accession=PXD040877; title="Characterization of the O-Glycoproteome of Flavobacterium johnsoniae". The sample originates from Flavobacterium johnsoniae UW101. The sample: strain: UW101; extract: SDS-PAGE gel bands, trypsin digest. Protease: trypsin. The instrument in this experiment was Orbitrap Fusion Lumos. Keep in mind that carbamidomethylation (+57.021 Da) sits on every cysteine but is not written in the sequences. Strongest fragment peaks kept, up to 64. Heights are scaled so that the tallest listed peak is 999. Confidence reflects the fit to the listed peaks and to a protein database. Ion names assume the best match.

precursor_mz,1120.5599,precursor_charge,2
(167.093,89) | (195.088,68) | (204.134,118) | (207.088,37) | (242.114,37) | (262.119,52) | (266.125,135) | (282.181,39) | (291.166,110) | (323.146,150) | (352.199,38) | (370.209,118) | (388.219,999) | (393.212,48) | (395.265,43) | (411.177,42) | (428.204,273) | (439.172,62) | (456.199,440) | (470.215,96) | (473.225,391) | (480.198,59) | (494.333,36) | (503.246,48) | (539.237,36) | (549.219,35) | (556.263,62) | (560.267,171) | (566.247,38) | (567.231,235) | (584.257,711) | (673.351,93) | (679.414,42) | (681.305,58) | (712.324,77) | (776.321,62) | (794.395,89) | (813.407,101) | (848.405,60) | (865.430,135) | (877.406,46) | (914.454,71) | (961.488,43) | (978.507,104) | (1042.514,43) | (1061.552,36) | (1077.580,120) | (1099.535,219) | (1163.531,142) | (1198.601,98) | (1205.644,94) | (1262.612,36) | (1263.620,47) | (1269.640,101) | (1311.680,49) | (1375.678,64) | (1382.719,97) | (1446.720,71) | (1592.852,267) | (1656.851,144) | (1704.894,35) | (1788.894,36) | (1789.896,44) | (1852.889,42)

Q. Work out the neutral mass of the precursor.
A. Evaluating 2 × (m/z − 1.00728) gives 2239.105 Da.

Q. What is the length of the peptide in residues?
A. 23 residues long.

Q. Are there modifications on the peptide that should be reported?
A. Yes, it is modified: oxidation on M16.

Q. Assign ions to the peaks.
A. 204.134 [y2]; 291.166 [y3]; 388.219 [y4]; 503.246 [y5]; 560.267 [y6]; 673.351 [y7]; 877.406 [y9]; 1163.531 [y13]; 1262.612 [y14]; 1375.678 [y15]; 1446.720 [y16]; 1656.851 [y18]; 961.488 [y20^2]; 262.119 [b2]; 456.199 [b4]; 584.257 [b5]; 681.305 [b6]; 794.395 [b7]; 865.430 [b8]; 978.507 [b9]; 1077.580 [b10]; 1852.889 [b19]; 370.209 [y4-H2O]; 813.407 [y9-CH4SO]; 914.454 [y10-CH4SO]; 1042.514 [y12-CH4SO]; 1099.535 [y13-CH4SO]; 1198.601 [y14-CH4SO]; 1311.680 [y15-CH4SO]; 1382.719 [y16-CH4SO]; 1592.852 [y18-CH4SO]; 439.172 [b4-NH3]; 566.247 [b5-H2O]; 567.231 [b5-NH3]; 848.405 [b8-NH3]; 1788.894 [b19-CH4SO]; 428.204 [a4]; 556.263 [a5]; 167.093 [int(GH-CO)]; 195.088 [int(GH)]; 242.114 [int(PSG)]; 266.125 [int(HQ)]; 282.181 [int(PIA)]; 323.146 [int(GHQ)]; 395.265 [int(PIAL)]; 470.215 [int(FGHQ)]; 494.333 [int(PIALV)]; 1263.620 [y14+i]; 1789.896 [b19-CH4SO+i]

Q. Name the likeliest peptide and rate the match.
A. {"NFGHQPIALVGGATGM(ox)IGDPSGK": 0.99}